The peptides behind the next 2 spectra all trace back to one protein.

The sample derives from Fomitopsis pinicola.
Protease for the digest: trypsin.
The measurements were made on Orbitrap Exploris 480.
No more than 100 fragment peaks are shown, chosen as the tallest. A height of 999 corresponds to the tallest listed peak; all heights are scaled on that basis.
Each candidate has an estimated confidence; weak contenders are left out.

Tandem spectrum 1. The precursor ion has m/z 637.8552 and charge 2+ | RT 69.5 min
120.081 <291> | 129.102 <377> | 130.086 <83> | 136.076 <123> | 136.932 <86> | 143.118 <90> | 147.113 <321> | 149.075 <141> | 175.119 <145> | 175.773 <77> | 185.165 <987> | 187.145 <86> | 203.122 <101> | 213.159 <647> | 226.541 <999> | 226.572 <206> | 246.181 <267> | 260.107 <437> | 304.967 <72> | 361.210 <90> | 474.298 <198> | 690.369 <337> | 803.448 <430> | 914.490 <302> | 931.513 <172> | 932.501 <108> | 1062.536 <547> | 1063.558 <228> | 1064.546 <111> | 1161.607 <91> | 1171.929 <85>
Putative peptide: IVMQLTDLDVK [confident, 99%]
Fragment assignments:
ion	m/z
y1-H2O	129.102
y1-NH3	130.086
y1	147.113
a2	185.165
b2	213.159
y2	246.181
internal-MQ	260.107
y3	361.210
y4	474.298
y6	690.369
y7	803.448
b8	914.490
y8	931.513
y9	1062.536
y10	1161.607

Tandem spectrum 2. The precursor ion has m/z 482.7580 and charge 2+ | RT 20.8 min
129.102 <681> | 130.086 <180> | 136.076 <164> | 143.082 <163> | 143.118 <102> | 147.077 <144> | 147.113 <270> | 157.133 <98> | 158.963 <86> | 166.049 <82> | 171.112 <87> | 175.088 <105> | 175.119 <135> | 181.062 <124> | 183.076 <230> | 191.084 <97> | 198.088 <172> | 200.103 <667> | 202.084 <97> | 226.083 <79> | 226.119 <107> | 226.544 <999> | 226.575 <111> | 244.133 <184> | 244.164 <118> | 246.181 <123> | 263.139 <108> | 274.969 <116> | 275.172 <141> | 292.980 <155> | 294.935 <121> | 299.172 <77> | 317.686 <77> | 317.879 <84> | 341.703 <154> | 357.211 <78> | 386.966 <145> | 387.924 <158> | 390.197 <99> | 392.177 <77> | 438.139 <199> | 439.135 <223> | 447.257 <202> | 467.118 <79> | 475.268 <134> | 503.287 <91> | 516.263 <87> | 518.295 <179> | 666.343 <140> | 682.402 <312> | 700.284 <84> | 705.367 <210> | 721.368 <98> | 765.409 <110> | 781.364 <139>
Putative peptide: AQVYLDKQ [confident, 99%]
Fragment assignments:
ion	m/z
Y immonium	136.076
y1	147.077
b2-NH3	183.076
b2	200.103
y2	275.172
b3	299.172
internal-LDK	357.211
y3	390.197
y4	503.287
y5	666.343
y6	765.409

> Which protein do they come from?
Mitochondrial import receptor subunit TOM20 (FOMPIDRAFT_1022232, S8EH97, Fomitopsis schrenkii).

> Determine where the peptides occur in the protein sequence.
IVMQLTDLDVK (145-155), AQVYLDKQ (548-555).

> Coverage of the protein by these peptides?
Covered: 19 of 555 residues = 3%.